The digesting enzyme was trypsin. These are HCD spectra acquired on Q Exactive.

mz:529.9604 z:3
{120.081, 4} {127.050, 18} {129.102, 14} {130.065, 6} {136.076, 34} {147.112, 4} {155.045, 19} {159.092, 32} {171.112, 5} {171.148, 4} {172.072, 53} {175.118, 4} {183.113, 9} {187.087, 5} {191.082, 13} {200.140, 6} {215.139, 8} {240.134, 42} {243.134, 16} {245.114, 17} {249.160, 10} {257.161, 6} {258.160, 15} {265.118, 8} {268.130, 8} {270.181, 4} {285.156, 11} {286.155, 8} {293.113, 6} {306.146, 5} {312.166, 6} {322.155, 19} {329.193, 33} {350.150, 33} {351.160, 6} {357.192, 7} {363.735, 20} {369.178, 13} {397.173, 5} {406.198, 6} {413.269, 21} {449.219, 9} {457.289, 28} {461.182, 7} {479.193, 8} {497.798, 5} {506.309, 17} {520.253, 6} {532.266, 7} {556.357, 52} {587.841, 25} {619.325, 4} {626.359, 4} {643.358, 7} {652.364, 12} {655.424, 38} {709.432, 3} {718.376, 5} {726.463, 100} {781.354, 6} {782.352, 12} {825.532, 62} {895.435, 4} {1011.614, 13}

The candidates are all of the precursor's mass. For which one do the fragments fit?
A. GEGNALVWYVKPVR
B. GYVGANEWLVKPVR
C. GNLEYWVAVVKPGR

Candidate C, GNLEYWVAVVKPGR.

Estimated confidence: 99%
Peak identities:
175.118: y1 +R
329.193: y3 +PG
457.289: y4 +K
556.357: y5 +V
655.424: y6 +V
726.463: y7 +A
363.735: y7^2+
825.532: y8 +V
413.269: y8^2+
1011.614: y9 +W
506.309: y9^2+
587.841: y10^2+ +Y
652.364: y11^2+ +E
172.072: b2 +GN
285.156: b3 +L
312.166: y3-NH3
709.432: y7-NH3
497.798: y9-NH3^2+
643.358: y11-H2O^2+
155.045: b2-NH3
268.130: b3-NH3
397.173: b4-NH3
257.161: a3
171.112: VA internal
215.139: LE-CO internal
243.134: LE internal
258.160: WV-CO internal
265.118: EY-CO internal
270.181: VAV internal
286.155: WV internal
293.113: EY internal
322.155: YW-CO internal
350.150: YW internal
357.192: WVA internal
406.198: LEY internal
449.219: YWV internal
461.182: EYW-H2O internal
479.193: EYW internal
520.253: YWVA internal
136.076: imm(Y)
159.092: imm(W)